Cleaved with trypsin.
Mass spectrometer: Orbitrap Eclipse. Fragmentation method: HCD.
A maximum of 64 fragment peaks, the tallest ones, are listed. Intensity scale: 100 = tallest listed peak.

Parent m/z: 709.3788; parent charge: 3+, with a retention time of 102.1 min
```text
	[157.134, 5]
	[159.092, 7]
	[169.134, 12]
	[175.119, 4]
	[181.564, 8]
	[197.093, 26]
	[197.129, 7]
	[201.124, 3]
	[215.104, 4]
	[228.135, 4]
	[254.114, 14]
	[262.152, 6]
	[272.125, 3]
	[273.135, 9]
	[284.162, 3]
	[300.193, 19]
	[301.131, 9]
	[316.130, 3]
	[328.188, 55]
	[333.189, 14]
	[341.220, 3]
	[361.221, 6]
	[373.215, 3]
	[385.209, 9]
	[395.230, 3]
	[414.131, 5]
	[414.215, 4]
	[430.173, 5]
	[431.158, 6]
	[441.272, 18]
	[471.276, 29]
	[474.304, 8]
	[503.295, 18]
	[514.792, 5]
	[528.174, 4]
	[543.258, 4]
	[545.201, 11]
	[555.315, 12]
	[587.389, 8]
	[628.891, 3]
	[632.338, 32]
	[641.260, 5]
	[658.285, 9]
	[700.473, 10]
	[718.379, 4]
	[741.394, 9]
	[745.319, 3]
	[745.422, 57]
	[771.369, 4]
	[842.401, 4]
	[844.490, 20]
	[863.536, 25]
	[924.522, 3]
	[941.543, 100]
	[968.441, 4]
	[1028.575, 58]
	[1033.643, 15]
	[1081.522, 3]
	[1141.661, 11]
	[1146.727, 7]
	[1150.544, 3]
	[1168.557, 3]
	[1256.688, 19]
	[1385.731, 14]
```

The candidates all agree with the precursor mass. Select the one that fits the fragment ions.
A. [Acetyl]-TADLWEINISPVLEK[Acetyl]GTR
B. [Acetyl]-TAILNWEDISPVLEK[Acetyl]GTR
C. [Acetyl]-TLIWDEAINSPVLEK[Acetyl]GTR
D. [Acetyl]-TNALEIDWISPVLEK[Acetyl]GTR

Chosen: B ([Acetyl]-TAILNWEDISPVLEK[Acetyl]GTR).

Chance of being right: 99%
Assignments: 175.119 = y1, 333.189 = y3, 503.295 = y4, 632.338 = y5, 745.422 = y6, 373.215 = y6++, 844.490 = y7, 941.543 = y8, 471.276 = y8++, 1028.575 = y9, 514.792 = y9++, 1141.661 = y10, 1256.688 = y11, 1385.731 = y12, 215.104 = b2, 328.188 = b3, 441.272 = b4, 555.315 = b5, 741.394 = b6, 924.522 = y8-NH3, 197.093 = b2-H2O, 968.441 = b8-NH3, 1081.522 = b9-NH3, 1168.557 = b10-NH3, 300.193 = a3, 169.134 = int. PV-CO, 197.129 = int. PV, 201.124 = int. IS, 228.135 = int. LN, 273.135 = int. NW-CO, 284.162 = int. SPV, 301.131 = int. NW, 316.130 = int. WE, 341.220 = int. ILN, 414.215 = int. LNW, 430.173 = int. NWE, 431.158 = int. WED, 543.258 = int. LNWE, 545.201 = int. NWED, 159.092 = imm(W)